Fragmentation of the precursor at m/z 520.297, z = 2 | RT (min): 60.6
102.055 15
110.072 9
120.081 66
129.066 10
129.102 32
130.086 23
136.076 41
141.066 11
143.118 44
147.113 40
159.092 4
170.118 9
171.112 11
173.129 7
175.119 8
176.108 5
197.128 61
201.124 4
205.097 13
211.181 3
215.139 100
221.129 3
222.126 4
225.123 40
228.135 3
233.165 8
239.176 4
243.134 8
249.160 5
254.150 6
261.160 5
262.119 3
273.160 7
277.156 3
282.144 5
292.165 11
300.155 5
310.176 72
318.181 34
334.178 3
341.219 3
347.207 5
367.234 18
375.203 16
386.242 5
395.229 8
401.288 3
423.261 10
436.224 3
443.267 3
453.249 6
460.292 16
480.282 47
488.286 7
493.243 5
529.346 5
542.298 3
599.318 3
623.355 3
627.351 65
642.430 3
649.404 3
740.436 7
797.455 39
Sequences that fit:
1. ELGLFGLYK (secure)
Modified residues: none; Calculated mass: 1038.5750 Da; Share of listed intensity explained: 76%; Neutral mass: 1038.579 Da; Order not shown by the fragments: E1-L2
Peaks accounted for: 102.055 (a1), 120.081 (immonium F), 129.102 (y1-H2O), 130.086 (y1-NH3), 136.076 (immonium Y), 143.118 (int LG-CO), 147.113 (y1), 171.112 (int LG), 205.097 (int FG), 215.139 (a2), 225.123 (b2-H2O), 233.165 (int LF-CO), 243.134 (b2), 249.160 (int LY-CO), 261.160 (int LF), 277.156 (int LY), 282.144 (b3-H2O), 292.165 (y2-H2O), 300.155 (b3), 310.176 (y2), 318.181 (int GLF), 334.178 (int GLY), 375.203 (int GLFG), 395.229 (b4-H2O), 423.261 (y3), 480.282 (y4), 542.298 (b5-H2O), 599.318 (b6-H2O), 627.351 (y5), 740.436 (y6), 797.455 (y7)

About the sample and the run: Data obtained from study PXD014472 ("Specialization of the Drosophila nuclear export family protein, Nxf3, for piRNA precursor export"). The sample is from Drosophila melanogaster. Experimental condition: strain: w1118; material: ovary; genotype: wild type (control); time: 3-5 days old; treatment: Nxf3 immunoprecipitation; extract: anti-Nxf3 immunoprecipitate, on-bead trypsin digest. Enzymatic digestion was performed using trypsin. For these measurements the instrument was Q Exactive HF and fragmentation was done by HCD.